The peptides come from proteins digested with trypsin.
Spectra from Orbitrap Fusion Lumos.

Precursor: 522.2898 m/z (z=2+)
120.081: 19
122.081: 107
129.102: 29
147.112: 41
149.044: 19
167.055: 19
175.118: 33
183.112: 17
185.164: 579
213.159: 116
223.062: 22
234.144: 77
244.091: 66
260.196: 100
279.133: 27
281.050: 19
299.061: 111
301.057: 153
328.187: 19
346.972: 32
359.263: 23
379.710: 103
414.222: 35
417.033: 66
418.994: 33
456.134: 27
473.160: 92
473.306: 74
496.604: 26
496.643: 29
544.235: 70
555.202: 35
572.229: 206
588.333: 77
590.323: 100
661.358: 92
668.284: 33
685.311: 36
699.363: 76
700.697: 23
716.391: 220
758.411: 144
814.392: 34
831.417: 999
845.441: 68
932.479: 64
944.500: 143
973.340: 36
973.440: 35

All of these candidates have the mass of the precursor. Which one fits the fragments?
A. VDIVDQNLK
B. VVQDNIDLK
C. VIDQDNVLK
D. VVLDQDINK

Option C.

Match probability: 99%
Identified fragments:
831.417  y7
185.164  a2
716.391  y6
944.500  y8
213.159  b2
260.196  y2
473.160  internal-DQDN
588.333  y5
699.363  y6-NH3
473.306  y4
244.091  internal-DQ
147.112  y1
685.311  b6
814.392  y7-NH3
668.284  b6-NH3
129.102  y1-H2O
359.263  y3
328.187  b3
Probable co-eluting peptide: LSSPATLNSR [z=2] - y1 175.118, y5 590.323, y6 661.358, y7 758.411, y8 845.441, y9 932.479